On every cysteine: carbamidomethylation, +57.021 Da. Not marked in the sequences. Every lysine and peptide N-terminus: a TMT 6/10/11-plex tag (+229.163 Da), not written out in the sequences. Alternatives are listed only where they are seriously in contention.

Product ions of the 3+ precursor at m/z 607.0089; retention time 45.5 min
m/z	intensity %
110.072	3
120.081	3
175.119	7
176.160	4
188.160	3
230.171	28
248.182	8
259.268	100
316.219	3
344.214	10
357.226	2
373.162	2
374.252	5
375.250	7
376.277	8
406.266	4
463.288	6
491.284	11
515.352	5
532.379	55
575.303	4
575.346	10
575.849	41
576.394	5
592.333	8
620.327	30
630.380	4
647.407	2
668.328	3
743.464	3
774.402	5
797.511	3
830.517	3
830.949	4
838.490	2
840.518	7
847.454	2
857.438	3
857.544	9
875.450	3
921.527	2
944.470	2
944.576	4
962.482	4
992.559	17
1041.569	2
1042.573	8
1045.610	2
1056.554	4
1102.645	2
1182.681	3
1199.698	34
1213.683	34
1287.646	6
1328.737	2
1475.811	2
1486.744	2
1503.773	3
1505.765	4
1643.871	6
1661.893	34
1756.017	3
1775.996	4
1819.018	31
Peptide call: NFEPGTSPLDKR
Posterior probability: 99%
Not ruled out: none close
PTMs: only the fixed ones | Matched intensity: 46% | Taxon: Bacillus subtilis
Peaks accounted for: imm F 120.08, y1+ 175.12, cleaved tag 230.17, a1+ 316.22, b1+ 344.21, a2+ 463.29, b2+ 491.28, y2-NH3+ 515.35, y2+ 532.38, a3+ 592.33, b3+ 620.33, y3-NH3+ 630.38, y3+ 647.41, y4-NH3+ 743.46, b5+ 774.40, y5-NH3+ 840.52, a6+ 847.45, b6-H2O+ 857.44, y5+ 857.54, b6+ 875.45, b7-H2O+ 944.47, y6+ 944.58, b7+ 962.48, y8+ 1102.65, y9-NH3+ 1182.68, y9+ 1199.70, b10+ 1287.65, y10+ 1328.74, y11+ 1475.81, precursor+ 1819.02

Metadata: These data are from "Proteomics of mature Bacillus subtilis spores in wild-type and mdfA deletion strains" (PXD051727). Sample from Bacillus subtilis PY79. Cleaved with trypsin. Instrument: Orbitrap Fusion.